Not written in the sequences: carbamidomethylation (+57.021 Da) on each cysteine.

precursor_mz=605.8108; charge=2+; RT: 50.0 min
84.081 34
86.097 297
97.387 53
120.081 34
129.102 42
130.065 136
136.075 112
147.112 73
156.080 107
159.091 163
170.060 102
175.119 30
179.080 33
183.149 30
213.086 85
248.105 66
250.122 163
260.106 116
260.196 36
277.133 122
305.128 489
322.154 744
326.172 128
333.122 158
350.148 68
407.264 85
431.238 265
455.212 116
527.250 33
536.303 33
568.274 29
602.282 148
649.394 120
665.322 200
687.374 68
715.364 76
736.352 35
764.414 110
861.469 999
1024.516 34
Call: WYPDIEFLK, high
Mods: none; Molecular formula: C61H83N11O15; Mass error: +0.0 ppm; Explained intensity: 65%; Cleavages seen: 7 of 8; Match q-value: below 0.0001; Species: Nezara viridula; Measured neutral mass: 1209.607 Da
Marked peaks:
m/z 84.081: K-NH3 immonium
m/z 86.097: L/I immonium
m/z 120.081: F immonium
m/z 129.102: y1-H2O
m/z 136.075: Y immonium
m/z 147.112: y1
m/z 159.091: W immonium
m/z 213.086: PD internal
m/z 260.196: y2
m/z 322.154: a2
m/z 326.172: PDI internal
m/z 350.148: b2
m/z 407.264: y3
m/z 431.238: y7++
m/z 455.212: PDIE internal
m/z 536.303: y4
m/z 602.282: PDIEF internal
m/z 649.394: y5
m/z 715.364: PDIEFL internal
m/z 764.414: y6
m/z 861.469: y7

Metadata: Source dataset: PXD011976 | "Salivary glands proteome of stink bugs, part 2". The sample was taken from Nezara viridula. Recorded for this sample: material: salivary glands; sex and stage: mature female; extract: soluble protein extract, trypsin digest. Proteins were cut into peptides with trypsin. These spectra were measured on Q Exactive Plus.